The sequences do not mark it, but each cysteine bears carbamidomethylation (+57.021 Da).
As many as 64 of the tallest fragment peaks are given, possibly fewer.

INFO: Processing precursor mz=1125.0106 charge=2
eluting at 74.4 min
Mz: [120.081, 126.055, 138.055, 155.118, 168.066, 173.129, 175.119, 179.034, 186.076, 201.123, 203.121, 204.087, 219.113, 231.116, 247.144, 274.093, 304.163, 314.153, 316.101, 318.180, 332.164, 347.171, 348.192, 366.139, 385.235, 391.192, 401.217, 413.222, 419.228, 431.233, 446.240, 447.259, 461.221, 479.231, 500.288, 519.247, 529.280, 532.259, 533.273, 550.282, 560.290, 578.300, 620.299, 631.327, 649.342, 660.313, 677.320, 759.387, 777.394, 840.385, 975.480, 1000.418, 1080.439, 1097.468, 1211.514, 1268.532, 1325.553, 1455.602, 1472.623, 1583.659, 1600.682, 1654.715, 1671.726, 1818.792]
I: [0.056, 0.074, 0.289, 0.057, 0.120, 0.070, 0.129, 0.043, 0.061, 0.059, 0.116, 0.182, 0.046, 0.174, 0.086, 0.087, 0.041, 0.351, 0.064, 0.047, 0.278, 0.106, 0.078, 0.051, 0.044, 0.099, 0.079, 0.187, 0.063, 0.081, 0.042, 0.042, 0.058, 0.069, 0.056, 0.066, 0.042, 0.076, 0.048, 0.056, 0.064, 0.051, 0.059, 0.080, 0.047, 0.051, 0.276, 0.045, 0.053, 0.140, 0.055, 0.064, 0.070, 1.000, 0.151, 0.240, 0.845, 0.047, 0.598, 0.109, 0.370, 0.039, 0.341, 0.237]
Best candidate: VMTVFAQFGGNPCYGTQSER
Confidence: 0.99
Monoisotopic mass: 2248.0041 Da
Bonds covered: 18 of 19
Protein: Complement component C7 (c7a, A0A8C4FDD5)
Residues: 122-141
Protein's organism: Dicentrarchus labrax
Neutral mass: 2248.007 Da
Stretches of unproven order: V1-M2
Ion assignments:
- imm. F, 120.081
- internal-TV-CO, 173.129
- y1, 175.119
- internal-TV, 201.123
- a2, 203.121
- internal-FA, 219.113
- b2, 231.116
- internal-VF, 247.144
- y2, 304.163
- b3-H2O, 314.153
- internal-VFA, 318.180
- b3, 332.164
- internal-FAQ, 347.171
- internal-TVF, 348.192
- y3, 391.192
- b4-H2O, 413.222
- internal-TVFA, 419.228
- b4, 431.233
- internal-VFAQ, 446.240
- internal-MTVF, 479.231
- y4, 519.247
- b5-H2O, 560.290
- b5, 578.300
- y5, 620.299
- b6-H2O, 631.327
- b6, 649.342
- y6, 677.320
- b7-H2O, 759.387
- b7, 777.394
- y7, 840.385
- y8, 1000.418
- y9-NH3, 1080.439
- y9, 1097.468
- y10, 1211.514
- y11, 1268.532
- y12, 1325.553
- y13-NH3, 1455.602
- y13, 1472.623
- y14-NH3, 1583.659
- y14, 1600.682
- y15, 1671.726
- y16, 1818.792

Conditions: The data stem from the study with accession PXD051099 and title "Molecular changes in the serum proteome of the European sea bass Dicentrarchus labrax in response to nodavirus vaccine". The sample originates from Dicentrarchus labrax. Sample details: material: blood serum. Proteins were cut into peptides with trypsin. Instrument: Orbitrap Exploris 480.